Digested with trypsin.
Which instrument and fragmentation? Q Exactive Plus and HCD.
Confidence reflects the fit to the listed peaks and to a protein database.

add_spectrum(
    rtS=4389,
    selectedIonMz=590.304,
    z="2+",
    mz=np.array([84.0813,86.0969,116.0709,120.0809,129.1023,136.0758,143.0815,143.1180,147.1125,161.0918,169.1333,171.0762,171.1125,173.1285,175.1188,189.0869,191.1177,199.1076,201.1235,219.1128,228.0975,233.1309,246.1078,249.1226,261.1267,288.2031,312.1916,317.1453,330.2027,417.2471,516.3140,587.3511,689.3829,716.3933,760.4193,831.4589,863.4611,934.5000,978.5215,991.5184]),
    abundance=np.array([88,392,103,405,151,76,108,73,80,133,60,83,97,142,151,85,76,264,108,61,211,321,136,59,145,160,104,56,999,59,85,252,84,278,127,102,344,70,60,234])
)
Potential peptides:
#1 STGAFEAVELR: 99%
Modifications: none
Bonds covered: 9 of 10
Order not fixed by the main ion series: S1-T2
Peaks accounted for: Imm-F at 120.0809, Imm-L/I at 86.0969, y7 at 863.4611, y6 at 716.3933, y5 at 587.3511, y9 at 991.5184, b3-H2O at 228.0975, y2 at 288.2031, y1 at 175.1188, b3 at 246.1078, a2 at 161.0918, int AV at 171.1125, y4 at 516.3140, b2 at 189.0869, b2-H2O at 171.0762, int AF-CO at 191.1177, int AV-CO at 143.1180, y8 at 934.5000, int AF at 219.1128, y3 at 417.2471, b4 at 317.1453